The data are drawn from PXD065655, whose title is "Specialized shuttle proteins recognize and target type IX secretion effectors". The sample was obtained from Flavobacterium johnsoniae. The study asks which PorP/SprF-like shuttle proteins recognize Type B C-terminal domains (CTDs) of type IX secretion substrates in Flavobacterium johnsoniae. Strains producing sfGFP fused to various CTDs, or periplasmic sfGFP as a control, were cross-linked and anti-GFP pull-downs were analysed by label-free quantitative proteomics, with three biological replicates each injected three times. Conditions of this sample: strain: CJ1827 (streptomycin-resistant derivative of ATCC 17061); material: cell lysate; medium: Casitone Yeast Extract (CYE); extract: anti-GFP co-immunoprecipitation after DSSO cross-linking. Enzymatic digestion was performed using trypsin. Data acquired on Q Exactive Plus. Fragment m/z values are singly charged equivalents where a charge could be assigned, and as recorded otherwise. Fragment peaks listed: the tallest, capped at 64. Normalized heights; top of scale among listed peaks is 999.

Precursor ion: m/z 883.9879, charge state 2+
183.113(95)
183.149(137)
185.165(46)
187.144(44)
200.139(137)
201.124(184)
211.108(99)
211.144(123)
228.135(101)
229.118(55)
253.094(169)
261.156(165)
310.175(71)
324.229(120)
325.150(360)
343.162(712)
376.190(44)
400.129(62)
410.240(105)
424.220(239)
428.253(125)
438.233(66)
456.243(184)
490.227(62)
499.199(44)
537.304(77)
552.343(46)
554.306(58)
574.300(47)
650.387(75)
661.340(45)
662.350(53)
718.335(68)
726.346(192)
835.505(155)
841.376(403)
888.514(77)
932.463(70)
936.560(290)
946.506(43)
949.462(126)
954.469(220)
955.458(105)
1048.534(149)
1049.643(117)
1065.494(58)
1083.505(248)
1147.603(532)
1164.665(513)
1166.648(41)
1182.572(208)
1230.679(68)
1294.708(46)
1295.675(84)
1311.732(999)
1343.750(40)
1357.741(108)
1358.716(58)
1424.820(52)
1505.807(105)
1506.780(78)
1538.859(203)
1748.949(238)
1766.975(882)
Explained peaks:
mz,ion
261.156,y2
424.220,y3
537.304,y4
650.387,y5
835.505,y7
936.560,y8
1049.643,y9
1164.665,y10
1311.732,y11
1424.820,y12
1538.859,y13
229.118,b2
343.162,b3
456.243,b4
718.335,b6
932.463,b8
1230.679,b11
1343.750,b12
1294.708,y11-NH3
211.108,b2-H2O
325.150,b3-H2O
438.233,b4-H2O
201.124,a2
428.253,a4
1766.975,parent
200.139,NI-CO internal
228.135,NI internal
376.190,IFD internal
490.227,NIFD internal
Proposed peptide: EVNIFDITGKLIYNK (almost certain, 99%)
Elemental formula: C82H131N19O24
Mass error: -0.1 ppm
Explained intensity: 59%
Bond coverage: 11 of 14
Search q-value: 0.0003
Organism: Flavobacterium johnsoniae